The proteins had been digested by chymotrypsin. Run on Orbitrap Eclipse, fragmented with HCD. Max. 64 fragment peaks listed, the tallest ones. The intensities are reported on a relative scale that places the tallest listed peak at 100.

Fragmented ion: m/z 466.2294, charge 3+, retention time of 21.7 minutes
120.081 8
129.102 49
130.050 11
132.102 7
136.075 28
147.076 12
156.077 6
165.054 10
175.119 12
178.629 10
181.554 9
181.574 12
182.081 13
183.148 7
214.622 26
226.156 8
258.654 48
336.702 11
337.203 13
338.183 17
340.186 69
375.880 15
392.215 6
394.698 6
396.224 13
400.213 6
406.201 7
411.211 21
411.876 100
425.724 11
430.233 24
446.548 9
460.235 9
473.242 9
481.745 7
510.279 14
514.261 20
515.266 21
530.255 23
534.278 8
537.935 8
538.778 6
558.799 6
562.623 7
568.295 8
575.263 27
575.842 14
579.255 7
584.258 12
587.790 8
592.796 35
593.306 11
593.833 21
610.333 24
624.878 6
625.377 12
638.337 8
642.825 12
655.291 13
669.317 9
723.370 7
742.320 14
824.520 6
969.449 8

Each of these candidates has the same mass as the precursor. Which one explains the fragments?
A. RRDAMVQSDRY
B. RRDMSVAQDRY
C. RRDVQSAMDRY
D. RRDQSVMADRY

Answer C: RRDVQSAMDRY. b and y ions that find a matching peak: 5 for A, 5 for B, 8 for C and 6 for D.

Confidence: confident
Ion assignments: immonium Y = 136.08, y1 = 182.08, b3^2 = 214.62, y2 = 338.18, b3-NH3 = 411.21, b4-NH3 = 510.28, b9^2 = 530.26, y4 = 584.26, b5-NH3 = 638.34, y5 = 655.29, y6 = 742.32, y8 = 969.45